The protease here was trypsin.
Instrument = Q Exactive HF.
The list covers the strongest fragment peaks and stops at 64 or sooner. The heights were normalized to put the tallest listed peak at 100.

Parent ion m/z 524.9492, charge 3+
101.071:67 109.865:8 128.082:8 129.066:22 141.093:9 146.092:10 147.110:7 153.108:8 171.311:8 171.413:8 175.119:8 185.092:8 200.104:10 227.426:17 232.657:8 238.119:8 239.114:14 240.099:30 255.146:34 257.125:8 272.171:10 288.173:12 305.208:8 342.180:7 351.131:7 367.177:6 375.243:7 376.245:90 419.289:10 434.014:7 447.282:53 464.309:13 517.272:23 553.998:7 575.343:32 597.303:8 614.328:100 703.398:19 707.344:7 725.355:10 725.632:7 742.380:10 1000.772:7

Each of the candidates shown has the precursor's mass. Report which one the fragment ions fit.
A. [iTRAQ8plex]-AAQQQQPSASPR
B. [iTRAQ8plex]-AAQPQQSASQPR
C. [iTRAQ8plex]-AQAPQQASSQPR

Option A. Ion types: b and y; matched: 9 for A, 5 for B and 4 for C.

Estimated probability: 99%
Fragment annotation:
614.328,y6
376.245,b1
101.071,immonium Q
447.282,b2
255.146,y2-NH3
575.343,b3
517.272,y5
703.398,b4
419.289,a2
742.380,y7
725.355,y7-NH3
200.104,internal-AQ
272.171,y2
175.119,y1
597.303,y6-NH3
185.092,internal-PS
257.125,internal-QQ
342.180,y3-NH3